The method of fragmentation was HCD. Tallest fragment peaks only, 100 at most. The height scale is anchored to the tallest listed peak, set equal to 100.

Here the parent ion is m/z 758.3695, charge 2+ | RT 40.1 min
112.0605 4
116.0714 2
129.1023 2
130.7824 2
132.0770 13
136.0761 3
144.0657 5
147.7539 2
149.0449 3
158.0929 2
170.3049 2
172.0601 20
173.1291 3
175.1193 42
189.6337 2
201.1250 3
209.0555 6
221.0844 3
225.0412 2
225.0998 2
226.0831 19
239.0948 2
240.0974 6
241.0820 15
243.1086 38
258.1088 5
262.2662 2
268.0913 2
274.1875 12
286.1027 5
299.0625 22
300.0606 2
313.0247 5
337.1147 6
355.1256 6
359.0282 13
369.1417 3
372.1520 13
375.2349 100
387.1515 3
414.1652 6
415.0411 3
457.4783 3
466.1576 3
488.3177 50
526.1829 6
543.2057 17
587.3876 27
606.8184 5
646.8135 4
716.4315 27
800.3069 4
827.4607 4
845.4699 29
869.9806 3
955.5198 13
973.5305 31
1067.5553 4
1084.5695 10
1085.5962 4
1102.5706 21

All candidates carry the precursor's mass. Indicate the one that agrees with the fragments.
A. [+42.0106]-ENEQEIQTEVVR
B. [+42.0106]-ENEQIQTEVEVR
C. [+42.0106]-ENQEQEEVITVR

Answer: C

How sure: 99%
Assignments: 175.12 y1 | 274.19 y2 | 375.23 y3 | 488.32 y4 | 587.39 y5 | 716.43 y6 | 845.47 y7 | 973.53 y8 | 1102.57 y9 | 172.06 b1 | 286.10 b2 | 414.17 b3 | 543.21 b4 | 800.31 b6 | 158.09 y1-NH3 | 827.46 y7-H2O | 955.52 y8-H2O | 1084.57 y9-H2O | 606.82 y10-H2O(2+) | 268.09 b2-H2O | 526.18 b4-NH3 | 144.07 a1 | 258.11 a2 | 173.13 TV-CO internal | 201.13 TV internal | 243.11 NQ internal | 369.14 EQE-H2O internal | 372.15 NQE internal | 387.15 EQE internal